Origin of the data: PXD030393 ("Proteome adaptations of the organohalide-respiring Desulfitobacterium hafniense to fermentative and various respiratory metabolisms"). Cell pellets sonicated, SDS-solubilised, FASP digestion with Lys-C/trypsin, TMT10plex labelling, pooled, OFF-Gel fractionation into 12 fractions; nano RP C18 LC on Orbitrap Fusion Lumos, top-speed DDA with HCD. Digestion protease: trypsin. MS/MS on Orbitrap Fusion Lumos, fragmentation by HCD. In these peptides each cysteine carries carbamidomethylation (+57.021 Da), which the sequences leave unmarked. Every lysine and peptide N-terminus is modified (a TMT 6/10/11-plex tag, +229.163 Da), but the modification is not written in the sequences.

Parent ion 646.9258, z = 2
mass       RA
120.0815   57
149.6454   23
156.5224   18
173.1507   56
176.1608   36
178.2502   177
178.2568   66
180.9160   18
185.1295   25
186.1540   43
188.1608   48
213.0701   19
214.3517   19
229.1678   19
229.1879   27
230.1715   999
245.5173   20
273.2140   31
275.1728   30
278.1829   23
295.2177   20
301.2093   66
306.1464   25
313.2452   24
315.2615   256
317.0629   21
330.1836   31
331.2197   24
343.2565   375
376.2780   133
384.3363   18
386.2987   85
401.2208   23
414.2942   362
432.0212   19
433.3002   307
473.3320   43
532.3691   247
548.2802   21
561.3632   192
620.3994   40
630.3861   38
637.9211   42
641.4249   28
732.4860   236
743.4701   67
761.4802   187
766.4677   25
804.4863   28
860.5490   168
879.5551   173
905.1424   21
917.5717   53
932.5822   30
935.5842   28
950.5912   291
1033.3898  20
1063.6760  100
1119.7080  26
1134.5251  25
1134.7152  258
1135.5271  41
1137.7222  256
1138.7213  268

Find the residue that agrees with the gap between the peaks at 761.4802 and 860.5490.
Here the gap is 99.0688, a match for valine (V) with its residue mass of 99.0684.

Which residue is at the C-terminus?
The residue is lysine (K).

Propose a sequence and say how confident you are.
#1 LAFSLVGK (firm, 99%)

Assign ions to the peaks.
{"imm(F)": 120.08, "tag ion": 230.17, "int AFS": 306.15, "a1": 315.26, "b1": 343.26, "y1": 376.28, "a2": 386.30, "b2": 414.29, "y2": 433.30, "y3": 532.37, "b3": 561.36, "b4-H2O": 630.39, "precursor-H2O++": 637.92, "y5": 732.49, "b5-H2O": 743.47, "b5": 761.48, "b6": 860.55, "y6": 879.56, "b7": 917.57, "y7-H2O": 932.58, "y7": 950.59}

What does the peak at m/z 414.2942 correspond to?
Assignment for m/z 414.2942: b2, i.e. the first 2 residues (LA), charge 1+.